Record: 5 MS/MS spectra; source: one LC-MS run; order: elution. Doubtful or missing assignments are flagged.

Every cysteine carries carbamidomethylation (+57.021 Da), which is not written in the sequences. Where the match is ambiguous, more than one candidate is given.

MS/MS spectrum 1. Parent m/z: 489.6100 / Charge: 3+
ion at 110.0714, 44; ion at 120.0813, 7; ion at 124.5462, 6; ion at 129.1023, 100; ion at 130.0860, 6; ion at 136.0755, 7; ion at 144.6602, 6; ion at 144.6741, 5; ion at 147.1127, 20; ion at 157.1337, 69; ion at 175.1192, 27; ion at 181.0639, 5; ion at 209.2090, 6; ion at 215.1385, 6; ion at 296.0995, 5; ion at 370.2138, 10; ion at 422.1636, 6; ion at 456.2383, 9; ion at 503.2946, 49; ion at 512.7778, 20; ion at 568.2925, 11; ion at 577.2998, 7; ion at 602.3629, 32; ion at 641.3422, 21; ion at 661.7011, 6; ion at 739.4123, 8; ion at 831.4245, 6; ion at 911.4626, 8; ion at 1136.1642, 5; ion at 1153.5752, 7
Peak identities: none
Putative IDs: none found

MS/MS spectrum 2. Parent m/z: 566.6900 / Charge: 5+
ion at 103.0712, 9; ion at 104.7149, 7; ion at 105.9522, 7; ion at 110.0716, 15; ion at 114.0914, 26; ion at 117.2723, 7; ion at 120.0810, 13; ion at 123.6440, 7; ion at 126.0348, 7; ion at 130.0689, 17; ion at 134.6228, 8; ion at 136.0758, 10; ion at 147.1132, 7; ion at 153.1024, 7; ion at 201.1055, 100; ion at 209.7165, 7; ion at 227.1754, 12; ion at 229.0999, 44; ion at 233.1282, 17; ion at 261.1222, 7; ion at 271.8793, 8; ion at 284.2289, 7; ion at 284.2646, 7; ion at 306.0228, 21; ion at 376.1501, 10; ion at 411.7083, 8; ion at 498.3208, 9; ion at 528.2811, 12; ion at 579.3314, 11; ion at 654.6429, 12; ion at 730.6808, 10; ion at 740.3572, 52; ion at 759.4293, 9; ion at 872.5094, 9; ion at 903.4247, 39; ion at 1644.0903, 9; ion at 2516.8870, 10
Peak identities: none
Putative IDs: no reliable match

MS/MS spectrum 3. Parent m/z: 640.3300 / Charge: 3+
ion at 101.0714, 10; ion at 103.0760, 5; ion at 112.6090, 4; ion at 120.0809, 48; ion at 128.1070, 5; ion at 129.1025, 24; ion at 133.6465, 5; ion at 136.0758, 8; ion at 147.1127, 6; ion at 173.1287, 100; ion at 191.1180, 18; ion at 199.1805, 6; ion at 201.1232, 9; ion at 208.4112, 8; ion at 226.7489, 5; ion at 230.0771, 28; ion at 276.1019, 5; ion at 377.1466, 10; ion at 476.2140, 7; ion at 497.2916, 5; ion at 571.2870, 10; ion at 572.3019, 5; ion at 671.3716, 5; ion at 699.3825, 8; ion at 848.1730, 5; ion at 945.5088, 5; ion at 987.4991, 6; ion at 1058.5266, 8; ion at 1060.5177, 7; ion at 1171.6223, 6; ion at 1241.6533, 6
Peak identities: none
Putative IDs: no peptide assigned

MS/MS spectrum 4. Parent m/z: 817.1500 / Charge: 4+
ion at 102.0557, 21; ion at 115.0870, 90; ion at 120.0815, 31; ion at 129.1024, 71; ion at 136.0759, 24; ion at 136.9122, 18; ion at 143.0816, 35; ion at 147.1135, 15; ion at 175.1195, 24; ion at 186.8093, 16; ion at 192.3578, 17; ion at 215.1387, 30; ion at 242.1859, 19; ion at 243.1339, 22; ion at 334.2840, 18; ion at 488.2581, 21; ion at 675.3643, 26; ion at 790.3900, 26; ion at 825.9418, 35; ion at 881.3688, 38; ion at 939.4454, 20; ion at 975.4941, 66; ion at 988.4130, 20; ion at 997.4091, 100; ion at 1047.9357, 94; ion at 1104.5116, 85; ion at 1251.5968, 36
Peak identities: none
Putative IDs: unidentified

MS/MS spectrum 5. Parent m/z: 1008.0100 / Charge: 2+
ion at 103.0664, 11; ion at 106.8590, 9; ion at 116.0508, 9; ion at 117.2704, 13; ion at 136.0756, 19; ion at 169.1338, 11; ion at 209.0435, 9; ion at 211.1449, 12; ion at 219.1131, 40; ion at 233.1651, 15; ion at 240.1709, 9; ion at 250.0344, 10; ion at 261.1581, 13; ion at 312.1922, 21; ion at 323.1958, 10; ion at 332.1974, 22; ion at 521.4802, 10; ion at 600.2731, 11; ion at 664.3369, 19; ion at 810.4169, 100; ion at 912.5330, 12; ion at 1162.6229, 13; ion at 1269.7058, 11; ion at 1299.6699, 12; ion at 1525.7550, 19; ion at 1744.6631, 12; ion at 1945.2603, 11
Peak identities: none
Putative IDs: no peptide assigned

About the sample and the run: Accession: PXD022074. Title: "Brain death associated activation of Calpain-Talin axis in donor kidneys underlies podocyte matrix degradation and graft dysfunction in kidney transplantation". The sample material stems from Homo sapiens. Conditions of this sample: run type: fraction series; material: kidney cortex biopsy, pooled; fraction: gel slice 20. Peptides were produced with trypsin as the protease. The instrument used was Q Exactive HF.